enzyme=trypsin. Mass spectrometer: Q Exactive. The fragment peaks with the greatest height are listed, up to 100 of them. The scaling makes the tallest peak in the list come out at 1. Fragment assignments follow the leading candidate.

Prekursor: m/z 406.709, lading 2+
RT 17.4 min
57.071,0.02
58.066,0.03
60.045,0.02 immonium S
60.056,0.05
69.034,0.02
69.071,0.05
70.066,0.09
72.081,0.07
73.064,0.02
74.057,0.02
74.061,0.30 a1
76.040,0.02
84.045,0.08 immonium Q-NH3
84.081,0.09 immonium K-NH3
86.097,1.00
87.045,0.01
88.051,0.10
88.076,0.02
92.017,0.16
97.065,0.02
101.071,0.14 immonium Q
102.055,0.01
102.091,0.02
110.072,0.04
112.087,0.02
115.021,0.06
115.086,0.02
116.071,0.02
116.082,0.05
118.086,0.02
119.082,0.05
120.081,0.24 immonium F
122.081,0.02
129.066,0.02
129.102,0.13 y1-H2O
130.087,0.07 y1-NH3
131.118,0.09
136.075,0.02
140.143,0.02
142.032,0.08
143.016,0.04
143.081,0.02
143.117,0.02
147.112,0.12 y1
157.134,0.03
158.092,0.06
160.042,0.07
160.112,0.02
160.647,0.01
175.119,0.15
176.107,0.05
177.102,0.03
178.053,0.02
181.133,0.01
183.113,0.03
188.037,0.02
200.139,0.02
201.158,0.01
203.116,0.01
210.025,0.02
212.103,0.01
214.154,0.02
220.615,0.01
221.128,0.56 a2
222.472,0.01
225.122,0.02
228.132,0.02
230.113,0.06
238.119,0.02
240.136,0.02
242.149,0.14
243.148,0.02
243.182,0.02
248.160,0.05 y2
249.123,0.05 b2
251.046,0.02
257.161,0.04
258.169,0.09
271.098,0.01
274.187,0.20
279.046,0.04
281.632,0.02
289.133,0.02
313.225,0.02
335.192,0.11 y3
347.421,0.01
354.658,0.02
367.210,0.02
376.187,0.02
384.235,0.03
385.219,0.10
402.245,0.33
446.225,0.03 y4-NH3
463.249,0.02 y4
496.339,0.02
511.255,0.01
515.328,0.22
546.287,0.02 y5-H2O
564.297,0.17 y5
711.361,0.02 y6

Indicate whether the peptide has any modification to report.
Negative.

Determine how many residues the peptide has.
A total of 7 residues.

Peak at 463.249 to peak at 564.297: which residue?
Gap of 101.048 observed, consistent with residue mass 101.048 for threonine (T).

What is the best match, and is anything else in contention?
TFTQSTK - 99%

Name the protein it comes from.
Alanine aminotransferase (aspC, I7G268), residues 28 to 34; it is shared, with other genes numbering 1.

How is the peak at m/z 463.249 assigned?
The peak at m/z 463.249 is the ion y4, which here means the last 4 residues (QSTK), charge 1+.

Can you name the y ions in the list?
y1, y2, y3, y4, y5 and y6.